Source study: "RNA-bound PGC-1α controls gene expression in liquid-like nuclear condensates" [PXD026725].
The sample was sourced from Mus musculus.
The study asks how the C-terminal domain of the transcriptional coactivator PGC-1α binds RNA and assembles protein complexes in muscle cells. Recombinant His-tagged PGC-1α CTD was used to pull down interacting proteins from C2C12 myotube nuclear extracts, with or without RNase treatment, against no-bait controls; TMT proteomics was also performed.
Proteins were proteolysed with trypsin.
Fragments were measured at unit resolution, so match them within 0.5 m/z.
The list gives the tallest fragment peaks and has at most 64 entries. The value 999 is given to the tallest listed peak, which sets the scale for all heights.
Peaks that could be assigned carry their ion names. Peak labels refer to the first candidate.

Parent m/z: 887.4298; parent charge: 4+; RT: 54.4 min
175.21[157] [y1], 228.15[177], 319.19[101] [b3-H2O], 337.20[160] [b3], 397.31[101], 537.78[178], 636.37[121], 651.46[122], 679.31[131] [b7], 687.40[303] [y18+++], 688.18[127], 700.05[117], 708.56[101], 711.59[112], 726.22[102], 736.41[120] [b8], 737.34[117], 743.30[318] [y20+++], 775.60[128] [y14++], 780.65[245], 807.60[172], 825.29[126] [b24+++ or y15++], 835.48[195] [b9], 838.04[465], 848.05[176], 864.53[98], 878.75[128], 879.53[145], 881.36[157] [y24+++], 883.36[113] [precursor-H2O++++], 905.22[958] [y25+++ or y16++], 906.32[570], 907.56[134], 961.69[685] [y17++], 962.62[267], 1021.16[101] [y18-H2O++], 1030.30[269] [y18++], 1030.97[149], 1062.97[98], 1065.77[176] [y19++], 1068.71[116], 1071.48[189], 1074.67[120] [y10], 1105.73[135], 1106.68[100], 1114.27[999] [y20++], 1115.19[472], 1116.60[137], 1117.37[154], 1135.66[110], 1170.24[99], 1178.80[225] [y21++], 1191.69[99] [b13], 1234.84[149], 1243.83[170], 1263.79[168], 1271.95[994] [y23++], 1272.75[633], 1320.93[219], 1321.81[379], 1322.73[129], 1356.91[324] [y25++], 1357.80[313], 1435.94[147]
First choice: AQHGDGLGVAVGEEPAHIC[Carbamidomethyl]VEC[Carbamidomethyl]GEGFVQGAALRR [99%]
PTMs: carbamidomethylation on C19 and carbamidomethylation on C22
Chemical formula: C149H236N48O49S2
Precursor error: +0.2 ppm
Matched intensity: 47%
Cleavages seen: 14 of 33
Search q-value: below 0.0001
Protein: Zinc finger protein 787 (Znf787, Q8BIF9)
Position in protein: 301-334
Organism: Mus musculus
Precursor neutral mass: 3545.690 Da
Order not shown by the fragments: A1-H3, G4-L7, G12-E13, I18-V20, E21-E24, G25-R33